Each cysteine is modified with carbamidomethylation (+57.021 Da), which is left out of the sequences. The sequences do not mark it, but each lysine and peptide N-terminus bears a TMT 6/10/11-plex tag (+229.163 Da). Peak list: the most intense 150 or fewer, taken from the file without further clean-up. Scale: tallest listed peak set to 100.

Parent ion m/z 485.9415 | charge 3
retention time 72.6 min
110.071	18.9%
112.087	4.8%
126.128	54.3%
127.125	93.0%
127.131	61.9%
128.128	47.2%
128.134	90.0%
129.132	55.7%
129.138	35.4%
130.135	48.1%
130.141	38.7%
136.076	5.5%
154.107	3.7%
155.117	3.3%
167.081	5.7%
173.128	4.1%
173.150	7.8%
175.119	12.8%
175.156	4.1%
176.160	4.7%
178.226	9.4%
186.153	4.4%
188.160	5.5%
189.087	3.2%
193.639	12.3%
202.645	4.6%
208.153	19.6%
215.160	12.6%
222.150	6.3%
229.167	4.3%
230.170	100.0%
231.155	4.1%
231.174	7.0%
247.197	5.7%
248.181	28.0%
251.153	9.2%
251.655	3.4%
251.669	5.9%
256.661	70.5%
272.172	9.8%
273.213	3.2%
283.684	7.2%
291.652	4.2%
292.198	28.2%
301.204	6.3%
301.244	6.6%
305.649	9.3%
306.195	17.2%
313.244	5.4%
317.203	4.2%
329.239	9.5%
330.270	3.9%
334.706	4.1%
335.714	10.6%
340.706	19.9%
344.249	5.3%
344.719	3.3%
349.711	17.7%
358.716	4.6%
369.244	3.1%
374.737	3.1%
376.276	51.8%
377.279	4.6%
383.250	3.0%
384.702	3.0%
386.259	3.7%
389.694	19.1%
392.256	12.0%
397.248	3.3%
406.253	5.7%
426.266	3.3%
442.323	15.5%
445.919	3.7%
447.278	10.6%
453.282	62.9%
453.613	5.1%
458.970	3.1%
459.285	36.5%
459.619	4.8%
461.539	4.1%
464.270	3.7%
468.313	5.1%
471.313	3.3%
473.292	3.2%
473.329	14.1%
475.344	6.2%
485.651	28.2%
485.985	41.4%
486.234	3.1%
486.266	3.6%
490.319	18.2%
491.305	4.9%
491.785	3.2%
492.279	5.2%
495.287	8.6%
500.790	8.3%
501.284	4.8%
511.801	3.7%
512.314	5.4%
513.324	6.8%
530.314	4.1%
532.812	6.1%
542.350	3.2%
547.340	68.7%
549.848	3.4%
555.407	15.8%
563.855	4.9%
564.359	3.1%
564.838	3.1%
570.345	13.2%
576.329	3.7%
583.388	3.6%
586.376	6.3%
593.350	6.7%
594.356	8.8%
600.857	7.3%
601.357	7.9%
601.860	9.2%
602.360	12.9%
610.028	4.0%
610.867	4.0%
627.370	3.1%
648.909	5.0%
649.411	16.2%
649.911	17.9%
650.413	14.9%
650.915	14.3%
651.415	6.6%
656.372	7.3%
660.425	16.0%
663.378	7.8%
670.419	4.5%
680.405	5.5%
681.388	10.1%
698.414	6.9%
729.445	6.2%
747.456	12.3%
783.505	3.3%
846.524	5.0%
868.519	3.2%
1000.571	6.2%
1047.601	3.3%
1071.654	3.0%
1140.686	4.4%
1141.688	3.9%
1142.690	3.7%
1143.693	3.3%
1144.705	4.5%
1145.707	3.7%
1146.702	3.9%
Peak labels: 376.276 (y1 +K), 490.319 (y2 +N), 547.340 (y3 +G), 660.425 (y4 +L), 747.456 (y5 +S), 846.524 (y6 +V), 193.639 (b1^2 +R), 222.150 (b2^2 +G), 305.649 (b3^2 +S(+79.97)), 473.292 (y2-NH3), 530.314 (y3-NH3), 729.445 (y5-H2O), 426.266 (b2-NH3), 512.314 (b3-H3PO4), 256.661 (b3-H3PO4^2), 306.195 (b4-H3PO4^2), 698.414 (b5-H3PO4), 349.711 (b5-H3PO4^2), 389.694 (b5-H2O^2), 406.253 (b6-H3PO4^2), 868.519 (b7-H3PO4), 491.785 (b8-H3PO4^2), 453.282 (precursor-H3PO4^3), 112.087 (immonium R-NH3), 230.170 (intact tag), 126.128 (reporter), 127.125 (reporter), 127.131 (reporter), 128.128 (reporter), 128.134 (reporter), 129.132 (reporter), 129.138 (reporter), 130.135 (reporter), 130.141 (reporter), 231.174 (intact tag iso1), 377.279 (y1 iso1), 453.613 (precursor-H3PO4^3 iso1)
Leading candidate: RGS(+79.97)VSLGNK
Posterior probability: 99%
Modifications: phosphorylation on S3 | Error: +1.0 ppm | Explained intensity: 55% | Backbone bonds with an ion: 8 of 8 | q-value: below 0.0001 | Protein match: Sorbitol dehydrogenase (Sord, Q64442)

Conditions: Sample origin: Mus musculus. Experimental condition: strain: mouse embryonic fibroblasts; material: cells; medium: 25 mM glucose medium; extract: Fe-NTA phosphopeptide enrichment; mixed genotypes: IRE1 knockout and IRE1 knockout with IRE1-HA re-expression. Proteolysis was carried out with trypsin. The mass spectrometer used was Orbitrap Fusion Lumos, with HCD as the fragmentation method.